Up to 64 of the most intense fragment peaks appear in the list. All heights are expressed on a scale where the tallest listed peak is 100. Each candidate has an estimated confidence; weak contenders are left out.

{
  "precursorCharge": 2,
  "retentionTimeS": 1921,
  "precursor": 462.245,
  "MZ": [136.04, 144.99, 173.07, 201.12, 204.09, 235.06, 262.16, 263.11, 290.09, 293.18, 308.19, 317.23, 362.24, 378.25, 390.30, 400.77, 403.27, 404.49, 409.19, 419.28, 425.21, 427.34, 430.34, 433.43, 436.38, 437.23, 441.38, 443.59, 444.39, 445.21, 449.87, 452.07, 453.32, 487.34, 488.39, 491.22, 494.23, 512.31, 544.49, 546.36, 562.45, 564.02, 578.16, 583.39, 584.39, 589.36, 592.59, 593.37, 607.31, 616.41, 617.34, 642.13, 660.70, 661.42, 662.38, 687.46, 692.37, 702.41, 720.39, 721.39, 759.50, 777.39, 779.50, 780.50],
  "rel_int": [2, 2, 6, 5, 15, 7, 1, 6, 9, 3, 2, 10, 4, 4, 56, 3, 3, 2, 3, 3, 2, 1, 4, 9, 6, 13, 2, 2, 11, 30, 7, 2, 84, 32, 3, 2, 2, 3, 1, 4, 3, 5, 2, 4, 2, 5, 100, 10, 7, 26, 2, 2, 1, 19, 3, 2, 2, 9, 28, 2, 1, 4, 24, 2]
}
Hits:
#1 GSYEGLIGK | very strong
PTMs: none; Elemental formula: C41H66N10O14; Calculated monoisotopic mass: 922.4760 Da; Share of listed intensity explained: 55%; Backbone bonds with an ion: 7 of 8; Precursor neutral mass: 922.475 Da
Fragment assignments: Imm-Y 136.04, y2 204.09, b3-H2O 290.09, y3 317.23, y7 2+ 390.30, a4 409.19, b4-H2O 419.28, y4 430.34, b4 437.23, prec-H2O 2+ 453.32, y5 487.34, y5 isotope 488.39, b5 494.23, b6-H2O 589.36, b6 607.31, y6 616.41, y6 isotope 617.34, a7 692.37, b7-H2O 702.41, b7 720.39, b7 isotope 721.39, b8 777.39, y7 779.50, y7 isotope 780.50

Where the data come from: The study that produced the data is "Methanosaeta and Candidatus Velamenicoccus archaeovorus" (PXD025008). Experimental condition: run type: fraction series; organism: Methanosaeta and Candidatus Velamenicoccus archaeovorus (enrichment culture); material: cells; medium: methanogenic medium with limonene as carbon source; fraction: gel slice 01. Peptides were produced with trypsin as the protease. Data were collected with CID fragmentation on LTQ Orbitrap Velos. Fragment m/z values are accurate only to about 0.5.